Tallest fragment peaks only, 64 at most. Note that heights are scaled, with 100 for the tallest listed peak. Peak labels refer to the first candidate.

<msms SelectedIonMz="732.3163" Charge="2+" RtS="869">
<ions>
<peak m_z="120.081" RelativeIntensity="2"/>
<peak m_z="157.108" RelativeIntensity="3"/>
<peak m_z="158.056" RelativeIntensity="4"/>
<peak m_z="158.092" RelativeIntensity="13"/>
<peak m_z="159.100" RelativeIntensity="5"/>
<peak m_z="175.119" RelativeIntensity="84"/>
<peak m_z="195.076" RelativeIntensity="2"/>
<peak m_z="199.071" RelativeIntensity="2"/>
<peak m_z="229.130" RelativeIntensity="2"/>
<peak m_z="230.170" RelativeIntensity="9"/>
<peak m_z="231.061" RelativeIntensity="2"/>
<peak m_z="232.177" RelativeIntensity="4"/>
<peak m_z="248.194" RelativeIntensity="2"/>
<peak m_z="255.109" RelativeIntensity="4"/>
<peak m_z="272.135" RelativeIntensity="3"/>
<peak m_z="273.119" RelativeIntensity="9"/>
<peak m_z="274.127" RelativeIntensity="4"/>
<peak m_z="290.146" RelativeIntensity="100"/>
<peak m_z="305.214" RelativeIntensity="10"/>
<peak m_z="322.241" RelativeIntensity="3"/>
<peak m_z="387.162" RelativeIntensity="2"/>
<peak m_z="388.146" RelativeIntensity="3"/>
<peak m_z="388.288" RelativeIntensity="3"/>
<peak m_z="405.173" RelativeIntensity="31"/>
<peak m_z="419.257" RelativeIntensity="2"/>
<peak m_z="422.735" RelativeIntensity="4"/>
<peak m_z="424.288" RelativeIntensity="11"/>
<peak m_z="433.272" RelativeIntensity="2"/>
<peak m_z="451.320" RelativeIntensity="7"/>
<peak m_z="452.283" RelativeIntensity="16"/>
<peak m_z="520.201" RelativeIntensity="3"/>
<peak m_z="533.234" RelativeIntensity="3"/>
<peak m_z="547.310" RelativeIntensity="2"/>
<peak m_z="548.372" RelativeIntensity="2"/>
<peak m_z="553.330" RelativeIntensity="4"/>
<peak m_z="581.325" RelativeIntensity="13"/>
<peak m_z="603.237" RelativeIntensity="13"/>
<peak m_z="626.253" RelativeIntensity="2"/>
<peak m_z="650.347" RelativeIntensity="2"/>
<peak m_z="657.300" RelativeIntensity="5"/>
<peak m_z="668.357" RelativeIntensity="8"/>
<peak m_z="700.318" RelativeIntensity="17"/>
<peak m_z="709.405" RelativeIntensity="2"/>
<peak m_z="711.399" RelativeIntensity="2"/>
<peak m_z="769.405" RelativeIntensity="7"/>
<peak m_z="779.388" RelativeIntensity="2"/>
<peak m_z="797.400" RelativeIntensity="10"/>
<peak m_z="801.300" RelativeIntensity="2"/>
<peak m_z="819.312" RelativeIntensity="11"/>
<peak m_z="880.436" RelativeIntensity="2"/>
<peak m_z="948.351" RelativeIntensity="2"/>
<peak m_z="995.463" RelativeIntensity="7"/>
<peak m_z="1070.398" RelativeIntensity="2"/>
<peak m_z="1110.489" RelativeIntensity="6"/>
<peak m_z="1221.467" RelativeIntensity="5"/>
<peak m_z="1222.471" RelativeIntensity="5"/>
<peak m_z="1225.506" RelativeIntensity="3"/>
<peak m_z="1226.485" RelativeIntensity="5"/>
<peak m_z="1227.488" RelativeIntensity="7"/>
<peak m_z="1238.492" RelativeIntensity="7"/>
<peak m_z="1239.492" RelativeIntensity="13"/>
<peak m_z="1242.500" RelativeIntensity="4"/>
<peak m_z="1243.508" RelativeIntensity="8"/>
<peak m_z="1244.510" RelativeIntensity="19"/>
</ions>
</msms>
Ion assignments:
y1+ +R: 175.119
y2+ +D: 290.146
y3+ +D: 405.173
y4+ +D: 520.201
b1+ +[TMTpro]-F: 452.283
b2+ +E: 581.325
b3+ +S: 668.357
b4+ +E: 797.400
y1-H2O+: 157.108
y1-NH3+: 158.092
y2-H2O+: 272.135
y2-NH3+: 273.119
y3-H2O+: 387.162
y3-NH3+: 388.146
y5-CH4SO+: 603.237
y7-CH4SO+: 819.312
y8-CH4SO+: 948.351
b3-H2O+: 650.347
b4-H2O+: 779.388
b5-CH4SO+: 880.436
b6-CH4SO+: 995.463
b7-CH4SO+: 1110.489
a1+: 424.288
a2+: 553.330
a4+: 769.405
prec-CH4SO++: 700.318
int. DD: 231.061
Imm-F: 120.081
tag ion: 305.214
First choice: [TMTpro]-FESEM[Oxidation]DDDR (99%)
Modifications: a TMTpro tag on the N-terminus and oxidation on M5
Monoisotopic mass: 1462.6207 Da
Mass error: -1.8 ppm
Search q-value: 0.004
Source protein: RIMS-binding protein 2 (Rimbp2, Q9JIR1)
Species: Rattus norvegicus
Neutral mass: 1462.618 Da

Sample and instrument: The sample was taken from Rattus norvegicus. Conditions of this sample: material: whole brain. The proteins were cleaved with trypsin. MS2 spectra: HCD, acquired on Orbitrap Fusion.